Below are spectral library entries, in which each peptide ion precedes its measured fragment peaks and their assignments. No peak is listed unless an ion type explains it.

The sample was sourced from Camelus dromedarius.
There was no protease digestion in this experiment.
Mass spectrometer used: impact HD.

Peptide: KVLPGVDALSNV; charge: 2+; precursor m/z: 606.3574
319.159,204 y3
323.245,263 b3-H2O
341.257,999 b3
369.179,294 PGVD internal
387.190,291 DALS internal
432.244,199 y4
553.301,278 PGVDAL internal
594.397,209 b6
709.419,273 b7
871.462,237 y9
893.547,720 b9
980.589,214 b10
Reliability: 99%

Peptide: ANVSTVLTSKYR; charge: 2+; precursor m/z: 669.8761
285.159,854 b3
338.186,274 y2
354.180,162 b4-H2O
372.190,454 b4
455.227,691 b5-H2O
466.276,141 y3
473.240,126 b5
527.803,74 y9²⁺
536.280,318 y4-NH3
544.316,76 a6
553.304,836 y4
572.314,86 b6
654.359,911 y5
767.445,999 y6
786.439,89 b8
866.516,472 y7
967.556,305 y8
1054.594,652 y9
Reliability: 99%

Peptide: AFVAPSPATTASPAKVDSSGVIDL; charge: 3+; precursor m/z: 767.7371
318.181,999 b3
328.186,49 VID internal
331.159,28 SSGV internal
342.205,46 y3-H2O
353.181,27 APSP internal
360.213,669 y3
385.205,52 GVID internal
389.218,981 b4
414.236,37 AKVD internal
454.229,49 PSPAT internal
459.284,25 y4
486.272,72 b5
516.301,64 y5
573.305,91 b6
603.335,24 y6
741.385,52 b8
824.434,45 b9-H2O
943.486,60 b10
1014.526,61 b11
1101.550,49 b12
Reliability: 99%